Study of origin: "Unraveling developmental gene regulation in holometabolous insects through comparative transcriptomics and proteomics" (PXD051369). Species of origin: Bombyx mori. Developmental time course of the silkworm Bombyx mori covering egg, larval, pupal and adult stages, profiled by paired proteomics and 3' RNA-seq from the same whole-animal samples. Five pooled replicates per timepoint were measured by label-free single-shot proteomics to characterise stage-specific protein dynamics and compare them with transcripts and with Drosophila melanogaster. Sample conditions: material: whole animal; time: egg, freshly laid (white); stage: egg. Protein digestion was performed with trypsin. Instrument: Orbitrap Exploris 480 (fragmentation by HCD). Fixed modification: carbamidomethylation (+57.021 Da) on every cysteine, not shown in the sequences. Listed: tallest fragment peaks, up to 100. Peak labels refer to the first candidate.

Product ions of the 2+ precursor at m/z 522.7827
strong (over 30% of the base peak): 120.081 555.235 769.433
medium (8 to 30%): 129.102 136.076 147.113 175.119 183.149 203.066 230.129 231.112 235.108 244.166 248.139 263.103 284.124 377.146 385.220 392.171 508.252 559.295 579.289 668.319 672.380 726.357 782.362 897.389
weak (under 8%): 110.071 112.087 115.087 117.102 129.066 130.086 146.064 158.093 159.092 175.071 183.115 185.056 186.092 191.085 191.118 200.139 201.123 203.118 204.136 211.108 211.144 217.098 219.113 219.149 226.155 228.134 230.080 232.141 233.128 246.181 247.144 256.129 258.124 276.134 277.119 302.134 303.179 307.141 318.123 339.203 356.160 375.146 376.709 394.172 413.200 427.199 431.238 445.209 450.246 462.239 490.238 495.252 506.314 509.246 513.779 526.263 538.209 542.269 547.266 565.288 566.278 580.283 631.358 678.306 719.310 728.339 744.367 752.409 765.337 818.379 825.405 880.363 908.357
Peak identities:
  175.119 y1
  303.179 y2
  431.238 y3
  559.295 y4
  672.380 y5
  769.433 y6
  385.220 y6++
  276.134 b2
  158.093 y1-NH3
  542.269 y4-NH3
  752.409 y6-NH3
  376.709 y6-NH3++
  258.124 b2-H2O
  356.160 b3-NH3
  248.139 a2
  513.779 prec-H2O++
  339.203 int. PLQ
  112.087 immonium R-NH3
  120.081 immonium F
Best candidate: QFPLQQQR
Match confidence: 99%
Modified residues: none
Precursor error: -0.4 ppm
Share of listed intensity explained: 34%
Backbone bonds with an ion: 6 of 7
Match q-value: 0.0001
Protein match: Eukaryotic translation initiation factor 4E transporter-like (A0A8R2QZT8)
Protein's organism: Bombyx mori
Neutral mass: 1043.551 Da